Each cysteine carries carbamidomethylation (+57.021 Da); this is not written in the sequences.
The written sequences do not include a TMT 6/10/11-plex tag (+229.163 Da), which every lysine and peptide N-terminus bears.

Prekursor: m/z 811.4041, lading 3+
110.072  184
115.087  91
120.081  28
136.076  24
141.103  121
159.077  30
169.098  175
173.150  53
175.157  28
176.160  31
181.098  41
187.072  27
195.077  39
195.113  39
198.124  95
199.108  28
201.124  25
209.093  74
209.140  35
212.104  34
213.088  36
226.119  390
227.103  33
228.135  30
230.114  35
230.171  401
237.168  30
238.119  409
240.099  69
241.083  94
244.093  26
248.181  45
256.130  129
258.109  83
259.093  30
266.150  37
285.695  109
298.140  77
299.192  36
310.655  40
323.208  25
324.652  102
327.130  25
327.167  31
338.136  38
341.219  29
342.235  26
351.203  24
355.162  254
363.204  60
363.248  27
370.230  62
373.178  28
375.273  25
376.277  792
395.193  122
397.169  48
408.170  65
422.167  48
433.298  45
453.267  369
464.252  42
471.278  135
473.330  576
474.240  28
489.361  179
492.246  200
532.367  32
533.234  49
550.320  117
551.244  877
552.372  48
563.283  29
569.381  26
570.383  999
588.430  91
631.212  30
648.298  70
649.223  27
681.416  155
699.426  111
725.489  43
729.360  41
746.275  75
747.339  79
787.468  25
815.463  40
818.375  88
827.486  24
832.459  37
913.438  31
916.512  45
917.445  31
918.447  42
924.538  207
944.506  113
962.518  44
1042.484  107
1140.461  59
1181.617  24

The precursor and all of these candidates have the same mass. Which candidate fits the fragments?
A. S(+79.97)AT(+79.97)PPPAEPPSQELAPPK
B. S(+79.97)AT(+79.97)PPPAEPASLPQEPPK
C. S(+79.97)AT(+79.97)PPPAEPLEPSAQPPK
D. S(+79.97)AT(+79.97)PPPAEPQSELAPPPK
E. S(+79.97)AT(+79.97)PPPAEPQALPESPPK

B fits best. Matched b and y ions: 9 for A, 12 for B, 9 for C, 9 for D and 9 for E.

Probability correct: 99%
Peak identities: y3 at 570.38, b3-98 at 551.24, y1 at 376.28, y2 at 473.33, PAS-18 internal at 238.12, cleaved tag at 230.17, PQ internal at 226.12, PQE internal at 355.16, y6 at 924.54, PPPAE internal at 492.25, PA internal at 169.10, y4-18 at 681.42, PAS internal at 256.13, PPAE internal at 395.19, PA-28 internal at 141.10, y4 at 699.43, y3(2+) at 285.70, b8-98 at 1042.48, PQ-28 internal at 198.12, QE internal at 258.11, PAE internal at 298.14, b4 at 746.28, EP-18 internal at 209.09, b4-98 at 648.30, QE-18 internal at 240.10, b2-98 at 370.23, PPPA internal at 363.20, b8 at 1140.46, b1 at 397.17, y3-18 at 552.37, PP internal at 195.11, PPA internal at 266.15, QE-28 internal at 230.11, EP internal at 227.10, b7-98 at 913.44, b3-18 at 631.21, y2(2+) at 237.17, AS internal at 159.08, PPAEPA internal at 563.28, EP-28 internal at 199.11, b3 at 649.22, SL internal at 201.12, y5 at 827.49